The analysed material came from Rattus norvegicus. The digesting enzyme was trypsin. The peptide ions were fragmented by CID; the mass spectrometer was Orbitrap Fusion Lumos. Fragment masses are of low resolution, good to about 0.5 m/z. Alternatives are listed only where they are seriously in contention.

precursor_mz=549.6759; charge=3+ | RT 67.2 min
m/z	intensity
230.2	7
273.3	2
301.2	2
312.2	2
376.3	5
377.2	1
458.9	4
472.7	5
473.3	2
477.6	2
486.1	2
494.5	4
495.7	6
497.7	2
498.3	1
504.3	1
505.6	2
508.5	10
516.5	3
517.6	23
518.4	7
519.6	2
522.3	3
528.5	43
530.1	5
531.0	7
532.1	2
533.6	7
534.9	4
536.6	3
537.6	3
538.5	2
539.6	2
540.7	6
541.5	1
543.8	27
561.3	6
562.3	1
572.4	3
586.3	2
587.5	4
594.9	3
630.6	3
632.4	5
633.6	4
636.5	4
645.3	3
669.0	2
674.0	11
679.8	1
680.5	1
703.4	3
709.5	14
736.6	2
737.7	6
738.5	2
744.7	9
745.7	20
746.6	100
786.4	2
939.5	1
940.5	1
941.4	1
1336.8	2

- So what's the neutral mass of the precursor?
  The m/z less the proton mass (1.00728), all multiplied by 3, is 1646.006 Da.

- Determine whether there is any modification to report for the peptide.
  Yes. Modification(s): a TMT 6/10/11-plex tag on the N-terminus, a TMT 6/10/11-plex tag on K5 and a TMT 6/10/11-plex tag on K10.

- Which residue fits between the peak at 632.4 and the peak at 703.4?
  The residue matching the gap of 71.0 is alanine (A), residue mass 71.0.

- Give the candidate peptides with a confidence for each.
  [+229.1629]-ASAQK[+229.1629]AAGQK[+229.1629]
Certainty: 99%

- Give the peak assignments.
  674.0 y9++
508.5 b6++
531.0 y6++
561.3 y3+
632.4 y4+
376.3 y1+
534.9 b7-H2O++
636.5 b9++
587.5 b4+
703.4 y5+
594.9 y7++
630.6 y8++
572.4 b8++
301.2 b1+
562.3 y3+ isotope
377.2 y1+ isotope